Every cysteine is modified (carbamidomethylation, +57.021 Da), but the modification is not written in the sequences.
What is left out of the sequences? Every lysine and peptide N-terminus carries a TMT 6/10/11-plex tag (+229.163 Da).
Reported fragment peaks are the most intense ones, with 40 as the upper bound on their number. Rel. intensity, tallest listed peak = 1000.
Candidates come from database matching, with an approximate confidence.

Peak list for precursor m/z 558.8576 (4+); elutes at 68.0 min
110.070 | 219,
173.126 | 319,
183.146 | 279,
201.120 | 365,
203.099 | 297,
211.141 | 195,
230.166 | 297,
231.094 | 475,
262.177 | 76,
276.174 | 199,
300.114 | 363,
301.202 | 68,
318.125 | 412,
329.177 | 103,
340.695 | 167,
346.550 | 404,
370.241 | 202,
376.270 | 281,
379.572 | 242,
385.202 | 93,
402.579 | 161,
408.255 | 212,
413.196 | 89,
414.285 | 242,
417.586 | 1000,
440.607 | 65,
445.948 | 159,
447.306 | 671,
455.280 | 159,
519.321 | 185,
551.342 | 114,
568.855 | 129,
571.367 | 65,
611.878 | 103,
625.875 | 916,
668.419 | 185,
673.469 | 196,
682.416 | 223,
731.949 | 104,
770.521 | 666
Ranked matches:
#1 ALHEKVNIVPLIAK - 99%
Elemental formula: C96[13C]12H185N22[15N]3O24
Error: -14.5 ppm
Intensity explained: 66%
Residues the ladder does not order: none
Peak identities: 110.070 [immonium H], 183.146 [int(PL-CO)], 211.141 [int(PL)], 230.166 [intact tag], 276.174 [b(3)(2+)], 301.202 [b(1)], 340.695 [b(4)(2+)], 346.550 [b(5)(3+)], 376.270 [y(1)], 379.572 [b(6)(3+)], 414.285 [b(2)], 417.586 [b(7)(3+)], 447.306 [y(2)], 455.280 [b(8)(3+)], 519.321 [b(5)(2+)], 551.342 [b(3)], 568.855 [b(6)(2+)], 571.367 [int(KVN)], 625.875 [b(7)(2+)], 673.469 [y(4)], 682.416 [b(8)(2+)], 731.949 [b(9)(2+)], 770.521 [y(5)]

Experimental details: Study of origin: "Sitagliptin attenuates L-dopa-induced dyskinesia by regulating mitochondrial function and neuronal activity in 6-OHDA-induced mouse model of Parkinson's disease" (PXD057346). The sample was prepared from Mus musculus. Recorded for this sample: run type: fraction series; material: striatum; mixed conditions: vehicle + L-dopa and sitagliptin + L-dopa; fraction: fraction 09. The protease used was trypsin. Instrument: Orbitrap Exploris 240 (fragmentation by HCD).